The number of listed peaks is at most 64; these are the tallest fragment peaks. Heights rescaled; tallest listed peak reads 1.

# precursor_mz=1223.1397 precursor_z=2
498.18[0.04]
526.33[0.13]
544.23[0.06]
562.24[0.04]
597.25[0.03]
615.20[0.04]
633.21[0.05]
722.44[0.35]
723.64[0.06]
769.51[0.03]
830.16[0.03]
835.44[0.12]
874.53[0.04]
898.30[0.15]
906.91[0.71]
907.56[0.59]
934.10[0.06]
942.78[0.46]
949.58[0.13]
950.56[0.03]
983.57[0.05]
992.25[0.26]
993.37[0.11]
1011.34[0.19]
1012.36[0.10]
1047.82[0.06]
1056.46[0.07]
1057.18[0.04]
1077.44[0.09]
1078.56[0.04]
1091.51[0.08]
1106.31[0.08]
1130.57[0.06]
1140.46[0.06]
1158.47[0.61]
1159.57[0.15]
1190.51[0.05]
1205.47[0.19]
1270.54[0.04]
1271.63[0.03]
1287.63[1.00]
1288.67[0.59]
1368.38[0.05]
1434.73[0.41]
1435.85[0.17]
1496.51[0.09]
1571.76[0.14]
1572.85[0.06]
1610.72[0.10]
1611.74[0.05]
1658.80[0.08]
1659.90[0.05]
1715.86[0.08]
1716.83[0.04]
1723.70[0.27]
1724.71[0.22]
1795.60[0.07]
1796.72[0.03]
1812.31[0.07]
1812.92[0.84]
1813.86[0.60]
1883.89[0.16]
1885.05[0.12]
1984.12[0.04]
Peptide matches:
1. SFVEVAPGSHFPIQNLPFGVFR - 0.99
Formula: C117H169N29O29; Explained intensity: 82%; Bond coverage: 15 of 21; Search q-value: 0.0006; Protein: Fumarylacetoacetase (FAH, Q6H7M1); Protein positions: 11-32; Taxon: Oryza sativa; Observed mass: 2444.265 Da; Order not shown by the fragments: S1-F2, P17-R22
Identified fragments:
mz,ion
1287.63,y11
1812.92,y16
906.91,y16++
1158.47,b11
1813.86,y16 isotope
1288.67,y11 isotope
942.78,y17++
1434.73,y12
722.44,y6
1723.70,b16
992.25,y18++
1724.71,b16 isotope
1011.34,b10
1435.85,y12 isotope
1883.89,y17
1159.57,b11 isotope
1571.76,y13
949.58,y8
1885.05,y17 isotope
835.44,y7
1012.36,b10 isotope
1610.72,b15
1077.44,y9
1715.86,y15
1106.31,y20++
1658.80,y14
1056.46,y19++
1140.46,b11-H2O
1572.85,y13 isotope
544.23,b5-H2O
1130.57,a11
1659.90,y14 isotope
1611.74,b15 isotope
633.21,b6
1190.51,y10
1716.83,y15 isotope
1270.54,y11-NH3
1078.56,y9 isotope
615.20,b6-H2O
562.24,b5
874.53,b9
1271.63,y11-NH3 isotope
950.56,y8 isotope
830.16,y14++

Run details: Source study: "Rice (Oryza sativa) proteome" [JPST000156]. Sample: Oryza sativa. Tryptic digests of cultured rice cell proteins, optionally fractionated by SCX or IEF; nanoLC-MS/MS on an LTQ Orbitrap hybrid ion trap-orbitrap. Sample conditions: material: undifferentiated cultured cells; extract: tryptic digest; fraction: IEF fraction 4. enzyme=trypsin. Mass spectrometer used: LTQ Orbitrap. MS2 resolution: low (0.5 m/z tolerance).